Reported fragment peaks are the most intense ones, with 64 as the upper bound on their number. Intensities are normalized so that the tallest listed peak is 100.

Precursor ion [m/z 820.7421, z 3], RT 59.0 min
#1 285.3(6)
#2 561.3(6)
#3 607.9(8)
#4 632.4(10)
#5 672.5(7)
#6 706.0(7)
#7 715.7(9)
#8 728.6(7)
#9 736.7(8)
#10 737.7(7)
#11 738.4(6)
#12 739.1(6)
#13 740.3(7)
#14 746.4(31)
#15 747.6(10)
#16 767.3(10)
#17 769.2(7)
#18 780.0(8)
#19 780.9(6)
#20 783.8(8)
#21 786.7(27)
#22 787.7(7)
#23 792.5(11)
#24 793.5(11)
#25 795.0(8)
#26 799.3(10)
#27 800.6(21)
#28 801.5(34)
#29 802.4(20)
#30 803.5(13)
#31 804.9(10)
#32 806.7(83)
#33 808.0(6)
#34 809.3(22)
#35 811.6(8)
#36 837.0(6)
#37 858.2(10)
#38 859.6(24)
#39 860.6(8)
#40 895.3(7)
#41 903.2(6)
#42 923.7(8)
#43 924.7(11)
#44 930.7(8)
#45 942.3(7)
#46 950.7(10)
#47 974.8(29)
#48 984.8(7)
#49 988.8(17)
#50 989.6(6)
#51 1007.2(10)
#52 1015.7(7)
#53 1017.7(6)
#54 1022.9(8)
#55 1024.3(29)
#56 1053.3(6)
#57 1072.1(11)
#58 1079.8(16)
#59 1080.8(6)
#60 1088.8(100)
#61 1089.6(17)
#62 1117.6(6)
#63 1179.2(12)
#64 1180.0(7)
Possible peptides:
1. [+43.0058]-IKEVTERAEDEEEINAELTAK 0.55
2. IK[+43.0058]EVTERAEDEEEINAELTAK 0.30
The doubt is over which residue is modified.
Neutral mass: 2459.204 Da
Ion assignments for the leading candidate:
#1 285.3(6) b2
#2 561.3(6) y5
#3 607.9(8) b10++
#4 632.4(10) y6
#5 672.5(7) none
#6 706.0(7) none
#7 715.7(9) none
#8 728.6(7) none
#9 736.7(8) none
#10 737.7(7) none
#11 738.4(6) none
#12 739.1(6) none
#13 740.3(7) none
#14 746.4(31) y7
#15 747.6(10) y7 isotope
#16 767.3(10) none
#17 769.2(7) none
#18 780.0(8) none
#19 780.9(6) none
#20 783.8(8) none
#21 786.7(27) none
#22 787.7(7) none
#23 792.5(11) b13-H2O++
#24 793.5(11) none
#25 795.0(8) none
#26 799.3(10) none
#27 800.6(21) none
#28 801.5(34) b13++
#29 802.4(20) none
#30 803.5(13) none
#31 804.9(10) none
#32 806.7(83) none
#33 808.0(6) none
#34 809.3(22) none
#35 811.6(8) none
#36 837.0(6) none
#37 858.2(10) b14++
#38 859.6(24) y8
#39 860.6(8) y8 isotope
#40 895.3(7) none
#41 903.2(6) none
#42 923.7(8) none
#43 924.7(11) none
#44 930.7(8) none
#45 942.3(7) none
#46 950.7(10) b16++
#47 974.8(29) y17++
#48 984.8(7) none
#49 988.8(17) y9
#50 989.6(6) y9 isotope
#51 1007.2(10) none
#52 1015.7(7) none
#53 1017.7(6) none
#54 1022.9(8) none
#55 1024.3(29) y18++
#56 1053.3(6) none
#57 1072.1(11) none
#58 1079.8(16) y19-H2O++
#59 1080.8(6) none
#60 1088.8(100) y19++
#61 1089.6(17) none
#62 1117.6(6) y10
#63 1179.2(12) none
#64 1180.0(7) none

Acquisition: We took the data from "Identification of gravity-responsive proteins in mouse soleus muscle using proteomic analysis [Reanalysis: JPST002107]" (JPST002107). Sample species: Mus musculus. Sample conditions: strain: C57BL/6J; material: soleus muscle; treatment: hypergravity. The digestion used trypsin. Data were collected on LTQ Orbitrap Elite. Fragments were measured at unit resolution, so match them within 0.5 m/z.